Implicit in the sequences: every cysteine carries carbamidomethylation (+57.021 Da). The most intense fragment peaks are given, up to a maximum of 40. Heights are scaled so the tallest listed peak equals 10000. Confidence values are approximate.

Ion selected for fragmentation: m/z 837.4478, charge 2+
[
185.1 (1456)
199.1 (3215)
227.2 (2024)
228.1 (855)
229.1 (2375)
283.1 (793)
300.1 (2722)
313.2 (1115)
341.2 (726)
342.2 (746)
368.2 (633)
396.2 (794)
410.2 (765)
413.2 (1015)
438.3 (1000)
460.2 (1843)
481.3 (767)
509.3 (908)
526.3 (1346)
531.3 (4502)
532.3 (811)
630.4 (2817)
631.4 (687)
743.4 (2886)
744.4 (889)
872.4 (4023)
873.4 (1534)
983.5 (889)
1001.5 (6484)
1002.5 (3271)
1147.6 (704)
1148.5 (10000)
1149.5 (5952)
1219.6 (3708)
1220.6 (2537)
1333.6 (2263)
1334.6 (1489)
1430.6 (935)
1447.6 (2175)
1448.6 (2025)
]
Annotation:
y(1) +R(+10.01) 185.1
y(3) +FQ 460.2
y(4) +A 531.3
y(5) +V 630.4
y(6) +L 743.4
y(7) +E 872.4
y(8) +E 1001.5
y(9) +F 1148.5
y(10) +A 1219.6
y(11) +N 1333.6
y(12) +N 1447.6
b(2) +LL 227.2
b(3) +N 341.2
b(5) +NA 526.3
y(8)-H2O 983.5
y(12)-NH3 1430.6
b(4)-NH3 438.3
b(5)-NH3 509.3
a(2) 199.1
y(2) or a(3) 313.2
y(4) M+1 532.3
y(5) M+1 631.4
y(6) M+1 744.4
y(7) M+1 873.4
y(8) M+1 1002.5
y(9) M+1 1149.5
y(10) M+1 1220.6
y(11) M+1 1334.6
y(12) M+1 1448.6
Candidate: LLNNAFEELVAFQR(+10.01) 0.99
Formula: C70[13C]6H118N16[15N]4O22; Precursor mass error: -0.1 ppm; From protein: DNA replication licensing factor MCM3 (MCM3, P25205); Residues: 65-78; Taxon: Homo sapiens; Precursor neutral mass: 1672.881 Da; Residues the ladder does not order: F12-Q13

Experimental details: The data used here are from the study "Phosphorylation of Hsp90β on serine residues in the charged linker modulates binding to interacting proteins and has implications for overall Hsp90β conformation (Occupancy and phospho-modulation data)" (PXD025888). Sampled organism(s): Homo sapiens. Run on Orbitrap Fusion. Fragment tolerance: 0.5 m/z.